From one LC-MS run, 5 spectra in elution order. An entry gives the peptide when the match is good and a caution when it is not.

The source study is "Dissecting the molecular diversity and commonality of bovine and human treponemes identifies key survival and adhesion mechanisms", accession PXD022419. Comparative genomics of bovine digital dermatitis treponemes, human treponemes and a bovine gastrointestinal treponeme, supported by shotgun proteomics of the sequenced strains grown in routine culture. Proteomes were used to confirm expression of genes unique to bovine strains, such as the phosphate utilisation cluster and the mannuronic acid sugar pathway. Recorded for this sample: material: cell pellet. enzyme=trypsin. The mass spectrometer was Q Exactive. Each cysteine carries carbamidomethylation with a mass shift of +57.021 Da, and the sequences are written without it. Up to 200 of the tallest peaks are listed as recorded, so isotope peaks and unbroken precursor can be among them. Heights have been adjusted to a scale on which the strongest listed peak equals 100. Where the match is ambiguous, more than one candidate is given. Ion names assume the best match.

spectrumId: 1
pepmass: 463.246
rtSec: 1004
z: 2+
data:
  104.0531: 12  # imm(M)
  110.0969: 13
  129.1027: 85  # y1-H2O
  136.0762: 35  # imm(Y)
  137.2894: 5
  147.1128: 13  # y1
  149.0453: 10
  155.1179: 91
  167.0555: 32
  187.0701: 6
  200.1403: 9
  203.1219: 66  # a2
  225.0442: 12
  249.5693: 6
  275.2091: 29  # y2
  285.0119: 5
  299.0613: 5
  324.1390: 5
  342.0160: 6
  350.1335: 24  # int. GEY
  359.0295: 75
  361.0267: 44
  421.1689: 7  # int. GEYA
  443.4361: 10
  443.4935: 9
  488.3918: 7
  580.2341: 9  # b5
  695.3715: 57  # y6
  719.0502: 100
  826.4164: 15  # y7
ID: VMGEYAKK
Conf.: strong, 90%
Calculated monoisotopic mass: 924.4739 Da
Cleavages seen: 5 of 7
Stretches of unproven order: G3-Y5

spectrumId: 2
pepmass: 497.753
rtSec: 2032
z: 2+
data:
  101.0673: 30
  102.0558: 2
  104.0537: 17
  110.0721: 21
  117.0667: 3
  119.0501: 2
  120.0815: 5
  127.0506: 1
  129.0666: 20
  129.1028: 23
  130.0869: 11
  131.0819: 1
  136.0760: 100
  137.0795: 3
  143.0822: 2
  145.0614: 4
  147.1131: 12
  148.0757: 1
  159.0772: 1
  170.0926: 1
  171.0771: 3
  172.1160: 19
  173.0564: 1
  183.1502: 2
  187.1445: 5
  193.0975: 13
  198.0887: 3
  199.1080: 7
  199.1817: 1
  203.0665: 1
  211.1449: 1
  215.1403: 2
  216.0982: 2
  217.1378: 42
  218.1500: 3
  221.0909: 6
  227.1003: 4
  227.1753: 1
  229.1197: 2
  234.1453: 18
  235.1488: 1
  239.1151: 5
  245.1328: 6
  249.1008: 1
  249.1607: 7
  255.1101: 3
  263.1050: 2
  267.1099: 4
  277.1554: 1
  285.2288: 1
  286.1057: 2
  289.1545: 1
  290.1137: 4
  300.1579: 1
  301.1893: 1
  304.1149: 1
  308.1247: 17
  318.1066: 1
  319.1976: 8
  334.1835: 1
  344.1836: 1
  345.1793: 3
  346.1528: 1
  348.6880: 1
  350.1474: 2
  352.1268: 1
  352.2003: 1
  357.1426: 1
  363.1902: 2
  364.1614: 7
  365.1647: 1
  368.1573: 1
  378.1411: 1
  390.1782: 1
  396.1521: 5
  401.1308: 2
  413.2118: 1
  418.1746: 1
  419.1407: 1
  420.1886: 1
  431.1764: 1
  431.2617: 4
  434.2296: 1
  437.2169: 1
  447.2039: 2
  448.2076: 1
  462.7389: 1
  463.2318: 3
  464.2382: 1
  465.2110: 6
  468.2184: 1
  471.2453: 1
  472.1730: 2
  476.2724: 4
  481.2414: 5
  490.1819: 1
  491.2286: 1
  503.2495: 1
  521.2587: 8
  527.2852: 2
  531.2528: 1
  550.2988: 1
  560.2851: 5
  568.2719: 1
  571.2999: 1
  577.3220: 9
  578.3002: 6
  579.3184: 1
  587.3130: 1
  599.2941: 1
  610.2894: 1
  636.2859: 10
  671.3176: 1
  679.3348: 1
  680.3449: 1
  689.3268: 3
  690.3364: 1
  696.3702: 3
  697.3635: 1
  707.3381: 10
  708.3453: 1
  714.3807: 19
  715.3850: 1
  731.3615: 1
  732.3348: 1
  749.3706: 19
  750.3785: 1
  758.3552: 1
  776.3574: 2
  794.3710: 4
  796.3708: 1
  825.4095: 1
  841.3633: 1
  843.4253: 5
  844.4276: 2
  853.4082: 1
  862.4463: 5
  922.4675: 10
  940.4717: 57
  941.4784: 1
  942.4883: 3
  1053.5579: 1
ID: no confident match
Seems to contain ions of: GASGYLPEHTLESK (3+, m/z 496.92): 129.0666 b2, 147.1131 y1, 216.0982 b3, 234.1453 y2, 363.1902 y3, 476.2724 y4, 577.3220 y5, 714.3807 y6, 843.4253 y7, 940.4717 y8, 1053.5579 y9

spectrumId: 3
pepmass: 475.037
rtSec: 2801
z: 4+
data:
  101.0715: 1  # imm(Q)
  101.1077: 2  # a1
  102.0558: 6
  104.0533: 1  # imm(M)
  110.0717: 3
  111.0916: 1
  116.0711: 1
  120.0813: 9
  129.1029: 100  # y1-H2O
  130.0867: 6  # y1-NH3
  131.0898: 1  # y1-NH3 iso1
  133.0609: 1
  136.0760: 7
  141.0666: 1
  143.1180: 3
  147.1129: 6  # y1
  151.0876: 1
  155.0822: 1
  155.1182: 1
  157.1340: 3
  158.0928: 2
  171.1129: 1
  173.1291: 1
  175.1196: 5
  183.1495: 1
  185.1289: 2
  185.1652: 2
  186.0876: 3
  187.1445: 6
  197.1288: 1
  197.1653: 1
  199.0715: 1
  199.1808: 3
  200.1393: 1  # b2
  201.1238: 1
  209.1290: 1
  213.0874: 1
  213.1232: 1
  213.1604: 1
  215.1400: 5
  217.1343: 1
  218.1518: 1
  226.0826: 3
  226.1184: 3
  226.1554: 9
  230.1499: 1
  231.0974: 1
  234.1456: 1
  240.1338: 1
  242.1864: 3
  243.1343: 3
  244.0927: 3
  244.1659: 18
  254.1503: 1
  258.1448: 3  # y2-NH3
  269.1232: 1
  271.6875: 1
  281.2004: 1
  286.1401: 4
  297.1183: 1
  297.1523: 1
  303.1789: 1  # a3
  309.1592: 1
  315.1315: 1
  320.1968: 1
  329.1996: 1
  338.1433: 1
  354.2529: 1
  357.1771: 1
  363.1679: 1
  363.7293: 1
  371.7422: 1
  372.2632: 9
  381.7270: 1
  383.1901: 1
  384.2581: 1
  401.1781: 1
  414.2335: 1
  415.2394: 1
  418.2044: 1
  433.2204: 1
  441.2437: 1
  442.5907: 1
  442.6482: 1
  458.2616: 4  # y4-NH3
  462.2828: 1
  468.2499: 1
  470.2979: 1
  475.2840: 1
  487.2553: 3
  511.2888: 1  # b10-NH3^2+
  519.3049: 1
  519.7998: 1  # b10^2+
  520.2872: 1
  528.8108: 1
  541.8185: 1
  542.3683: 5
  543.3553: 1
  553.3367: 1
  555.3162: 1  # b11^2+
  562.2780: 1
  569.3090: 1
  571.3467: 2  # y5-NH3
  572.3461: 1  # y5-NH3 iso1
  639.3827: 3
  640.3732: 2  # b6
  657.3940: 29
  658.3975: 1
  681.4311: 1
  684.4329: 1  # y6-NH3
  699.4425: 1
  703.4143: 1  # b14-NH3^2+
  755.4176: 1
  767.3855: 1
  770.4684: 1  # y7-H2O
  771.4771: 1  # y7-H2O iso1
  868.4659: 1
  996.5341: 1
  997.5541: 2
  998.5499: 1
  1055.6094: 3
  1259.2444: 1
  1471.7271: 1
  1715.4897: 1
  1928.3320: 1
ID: KAMLPVSTPIASILLSQK
Conf.: weak, 60%
Alternatives: AVKGASNRPLKSISDLLK (very weak, 10%); none of these (very weak, 30%)
The evidence is split between these peptides.

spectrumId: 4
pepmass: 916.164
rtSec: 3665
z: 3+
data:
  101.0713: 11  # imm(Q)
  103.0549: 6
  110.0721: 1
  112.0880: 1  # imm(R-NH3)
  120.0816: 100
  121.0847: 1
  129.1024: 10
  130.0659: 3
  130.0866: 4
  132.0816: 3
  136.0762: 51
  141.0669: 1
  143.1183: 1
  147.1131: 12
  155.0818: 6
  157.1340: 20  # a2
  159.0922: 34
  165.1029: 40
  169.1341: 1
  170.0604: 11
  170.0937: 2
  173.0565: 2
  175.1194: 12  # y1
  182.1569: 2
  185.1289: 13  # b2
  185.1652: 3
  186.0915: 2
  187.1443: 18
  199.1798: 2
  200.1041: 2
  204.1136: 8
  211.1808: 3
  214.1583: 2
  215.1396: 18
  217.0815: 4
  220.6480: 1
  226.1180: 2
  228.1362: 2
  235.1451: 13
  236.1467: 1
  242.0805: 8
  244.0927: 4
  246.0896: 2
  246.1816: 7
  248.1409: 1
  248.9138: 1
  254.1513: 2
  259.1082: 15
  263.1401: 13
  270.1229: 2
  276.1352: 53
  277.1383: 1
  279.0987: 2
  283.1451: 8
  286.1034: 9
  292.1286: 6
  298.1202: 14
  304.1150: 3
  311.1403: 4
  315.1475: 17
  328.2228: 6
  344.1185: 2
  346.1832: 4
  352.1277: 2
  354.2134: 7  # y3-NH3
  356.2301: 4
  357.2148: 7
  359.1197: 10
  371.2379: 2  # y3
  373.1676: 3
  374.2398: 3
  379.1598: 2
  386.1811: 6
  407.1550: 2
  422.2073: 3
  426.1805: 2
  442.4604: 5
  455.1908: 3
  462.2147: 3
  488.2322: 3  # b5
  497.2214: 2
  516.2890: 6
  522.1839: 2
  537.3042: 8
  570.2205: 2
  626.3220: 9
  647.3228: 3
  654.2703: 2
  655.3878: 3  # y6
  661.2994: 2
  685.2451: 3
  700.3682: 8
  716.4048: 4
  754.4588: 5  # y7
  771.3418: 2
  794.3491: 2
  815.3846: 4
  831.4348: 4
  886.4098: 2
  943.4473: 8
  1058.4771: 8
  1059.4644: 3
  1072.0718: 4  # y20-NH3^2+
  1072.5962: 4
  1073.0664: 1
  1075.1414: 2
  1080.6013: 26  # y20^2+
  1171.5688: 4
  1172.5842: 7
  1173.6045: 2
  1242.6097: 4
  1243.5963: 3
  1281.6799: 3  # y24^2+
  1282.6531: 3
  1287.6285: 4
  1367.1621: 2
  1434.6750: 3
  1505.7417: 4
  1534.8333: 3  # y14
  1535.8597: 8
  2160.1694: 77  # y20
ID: AITDSVPGVTRDPIEEQAIVNGLPVR
Conf.: weak, 50%
Alternatives: none of these (weak, 50%)
Likely interfering peptide: FQWQAIDGADYYQVK (2+, m/z 916.44): 147.1131 y1, 246.1816 y2, 276.1352 b2, 374.2398 y3, 462.2147 b3, 537.3042 y4, 700.3682 y5, 943.4473 y8, 1058.4771 y9, 1171.5688 y10

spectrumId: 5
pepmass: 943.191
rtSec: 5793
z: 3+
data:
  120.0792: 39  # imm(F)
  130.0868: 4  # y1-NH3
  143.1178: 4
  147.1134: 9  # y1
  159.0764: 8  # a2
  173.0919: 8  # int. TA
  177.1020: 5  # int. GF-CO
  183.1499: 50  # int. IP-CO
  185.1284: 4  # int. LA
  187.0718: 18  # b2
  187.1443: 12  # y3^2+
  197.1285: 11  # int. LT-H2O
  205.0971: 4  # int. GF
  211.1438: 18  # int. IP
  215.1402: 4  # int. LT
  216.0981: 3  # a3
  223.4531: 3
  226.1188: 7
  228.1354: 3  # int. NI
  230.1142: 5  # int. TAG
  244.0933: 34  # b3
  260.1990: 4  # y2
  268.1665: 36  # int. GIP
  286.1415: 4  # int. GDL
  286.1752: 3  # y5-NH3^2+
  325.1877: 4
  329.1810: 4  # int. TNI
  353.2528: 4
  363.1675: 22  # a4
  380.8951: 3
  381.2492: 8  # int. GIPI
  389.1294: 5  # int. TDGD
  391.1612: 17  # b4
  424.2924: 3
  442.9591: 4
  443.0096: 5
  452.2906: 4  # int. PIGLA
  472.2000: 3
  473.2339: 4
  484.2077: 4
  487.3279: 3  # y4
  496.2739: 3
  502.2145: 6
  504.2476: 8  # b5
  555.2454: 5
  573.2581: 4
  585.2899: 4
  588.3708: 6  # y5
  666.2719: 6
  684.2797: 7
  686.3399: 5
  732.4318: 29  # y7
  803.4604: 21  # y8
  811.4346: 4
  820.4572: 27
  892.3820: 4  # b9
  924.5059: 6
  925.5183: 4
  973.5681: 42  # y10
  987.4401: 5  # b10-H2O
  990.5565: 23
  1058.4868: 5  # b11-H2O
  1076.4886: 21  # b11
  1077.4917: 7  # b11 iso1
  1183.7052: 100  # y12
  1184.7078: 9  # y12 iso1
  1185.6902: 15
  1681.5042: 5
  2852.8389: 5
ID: DAGFLTDGDLAILTAGIPIGLAGSTNILK
Conf.: very strong, 99%
Calculated monoisotopic mass: 2826.5379 Da
Cleavages seen: 15 of 28
Protein: Pyruvate kinase (pyk, A0AAE6M8U2)
Stretches of unproven order: D1-A2, T6-D9, L10-A11, I12-I17, P18-I19, G20-L21, G23-S24